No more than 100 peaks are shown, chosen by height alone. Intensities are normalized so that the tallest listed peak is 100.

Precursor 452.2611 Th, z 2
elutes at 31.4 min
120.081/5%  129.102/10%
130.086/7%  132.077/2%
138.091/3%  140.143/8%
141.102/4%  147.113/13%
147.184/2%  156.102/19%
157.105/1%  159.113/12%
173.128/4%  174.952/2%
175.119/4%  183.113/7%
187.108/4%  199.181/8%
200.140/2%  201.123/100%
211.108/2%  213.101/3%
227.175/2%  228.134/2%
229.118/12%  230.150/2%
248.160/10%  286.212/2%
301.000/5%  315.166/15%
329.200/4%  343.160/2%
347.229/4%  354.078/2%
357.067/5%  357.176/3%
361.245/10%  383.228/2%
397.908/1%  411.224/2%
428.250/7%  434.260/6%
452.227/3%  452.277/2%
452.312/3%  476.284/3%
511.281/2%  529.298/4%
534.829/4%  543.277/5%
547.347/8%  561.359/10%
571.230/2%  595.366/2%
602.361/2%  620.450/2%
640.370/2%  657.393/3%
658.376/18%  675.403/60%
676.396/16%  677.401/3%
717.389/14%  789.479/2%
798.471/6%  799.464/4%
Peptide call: DLNK[Lactyl]LTK
Match confidence: 90%
Other candidates: -
Chemical formula: C39H70N10O14 | Calculated monoisotopic mass: 902.5073 Da | Precursor error: +0.4 ppm | Intensity explained: 60%
Explained peaks:
147.113	y1 +K
248.160	y2 +T
361.245	y3 +L
561.359	y4 +K[Lactyl]
675.403	y5 +N
229.118	b2 +DL
343.160	b3 +N
543.277	b4 +K[Lactyl]
129.102	y1-18
130.086	y1-17
230.150	y2-18
657.393	y5-18
658.376	y5-17
329.200	y5-18^2
211.108	b2-18
201.123	a2
315.166	a3
200.140	internal LN-28
228.134	internal LN
428.250	internal LNK[Lactyl]
529.298	internal NK[Lactyl]LT

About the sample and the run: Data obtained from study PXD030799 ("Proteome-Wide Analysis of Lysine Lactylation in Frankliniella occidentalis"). The sample was obtained from Frankliniella sp. BIOUG14947-G11. Whole thrips ground in liquid nitrogen, urea lysis, TCA precipitation, trypsin digestion, anti-L-lactyllysine antibody immunoaffinity enrichment; nanoLC reversed-phase C18, 60 min gradient, Orbitrap data-dependent MS/MS (HCD). The protein sample was treated with trypsin for digestion. MS2 spectra: HCD, acquired on Q Exactive HF.